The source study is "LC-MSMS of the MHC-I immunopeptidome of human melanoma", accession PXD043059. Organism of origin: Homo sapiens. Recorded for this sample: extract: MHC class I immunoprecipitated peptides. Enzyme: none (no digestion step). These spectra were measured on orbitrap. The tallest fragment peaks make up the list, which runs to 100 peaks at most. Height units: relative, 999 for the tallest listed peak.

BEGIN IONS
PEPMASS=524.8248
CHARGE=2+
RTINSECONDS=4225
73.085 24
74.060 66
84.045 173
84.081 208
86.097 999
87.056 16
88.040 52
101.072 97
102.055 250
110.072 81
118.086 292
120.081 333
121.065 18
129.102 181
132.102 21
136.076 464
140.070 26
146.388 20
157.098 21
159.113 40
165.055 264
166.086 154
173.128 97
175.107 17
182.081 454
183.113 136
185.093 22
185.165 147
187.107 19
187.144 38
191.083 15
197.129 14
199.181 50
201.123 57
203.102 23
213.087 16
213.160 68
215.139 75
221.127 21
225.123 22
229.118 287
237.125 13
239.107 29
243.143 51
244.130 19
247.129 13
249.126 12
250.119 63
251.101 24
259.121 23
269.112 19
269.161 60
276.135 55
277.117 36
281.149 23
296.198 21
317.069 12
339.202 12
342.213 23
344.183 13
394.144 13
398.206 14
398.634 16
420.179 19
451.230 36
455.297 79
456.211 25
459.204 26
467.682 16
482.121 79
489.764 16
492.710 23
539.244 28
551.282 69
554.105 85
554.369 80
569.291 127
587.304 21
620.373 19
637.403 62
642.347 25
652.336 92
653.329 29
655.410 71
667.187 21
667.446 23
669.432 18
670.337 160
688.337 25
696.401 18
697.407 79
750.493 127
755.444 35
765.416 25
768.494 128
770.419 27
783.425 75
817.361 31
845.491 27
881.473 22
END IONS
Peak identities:
y1 182.081
y2 281.149
b2 213.160
b4 455.297
b5 554.369
b6 667.446
b7 768.494
b7-18 750.493
a2 185.165
internal-NKV 342.213
immonium T 74.060
immonium K-17 84.081
immonium L/I 86.097
immonium N 87.056
immonium Y 136.076
Peptide call: VLNKVITVY (high, 99%)
Modifications: none
Explained intensity: 37%
Cleavages seen: 6 of 8
Source protein: WASH complex subunit 4 (WASHC4, Q2M389)
Observed mass: 1047.635 Da